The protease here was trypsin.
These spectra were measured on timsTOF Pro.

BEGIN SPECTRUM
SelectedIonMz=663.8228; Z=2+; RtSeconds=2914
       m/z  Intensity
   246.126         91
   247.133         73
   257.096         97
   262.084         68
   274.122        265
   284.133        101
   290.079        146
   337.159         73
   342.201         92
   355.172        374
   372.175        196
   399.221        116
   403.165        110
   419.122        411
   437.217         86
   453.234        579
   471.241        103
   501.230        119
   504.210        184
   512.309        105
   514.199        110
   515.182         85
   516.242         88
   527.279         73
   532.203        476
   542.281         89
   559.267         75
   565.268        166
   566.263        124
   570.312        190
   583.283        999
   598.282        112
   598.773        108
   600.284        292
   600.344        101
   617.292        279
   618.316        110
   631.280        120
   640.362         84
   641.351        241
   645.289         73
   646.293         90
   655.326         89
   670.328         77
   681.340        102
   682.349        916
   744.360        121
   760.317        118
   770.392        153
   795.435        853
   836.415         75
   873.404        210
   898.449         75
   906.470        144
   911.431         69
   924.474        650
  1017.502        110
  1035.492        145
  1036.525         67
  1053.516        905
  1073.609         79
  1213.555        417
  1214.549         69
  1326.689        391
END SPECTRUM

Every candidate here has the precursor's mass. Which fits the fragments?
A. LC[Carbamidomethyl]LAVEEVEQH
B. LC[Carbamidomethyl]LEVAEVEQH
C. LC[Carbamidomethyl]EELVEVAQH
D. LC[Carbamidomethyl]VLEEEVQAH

C
For the b and y ions, the match counts are 4 for A, 5 for B, 14 for C and 7 for D.

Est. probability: 0.99
Peaks accounted for: 246.126: a_2 | 262.084: internal C[Carbamidomethyl]E-CO | 274.122: b_2 | 284.133: y_2 | 290.079: internal C[Carbamidomethyl]E | 337.159: y_3-H2O | 342.201: internal ELV | 355.172: y_3 | 372.175: internal EEL | 399.221: internal VEVA | 403.165: b_3 | 419.122: internal C[Carbamidomethyl]EE | 437.217: y_4-NH3 | 471.241: internal EELV | 504.210: a_4 | 514.199: b_4-H2O | 532.203: b_4 | 565.268: y_5-H2O | 566.263: y_5-NH3 | 583.283: y_5 | 598.282: y_10-H2O++ | 598.773: y_10-NH3++ | 617.292: a_5 | 645.289: b_5 | 682.349: y_6 | 744.360: b_6 | 795.435: y_7 | 873.404: b_7 | 906.470: y_8-H2O | 924.474: y_8 | 1035.492: y_9-H2O | 1053.516: y_9 | 1213.555: y_10 | 1214.549: y_10 M+1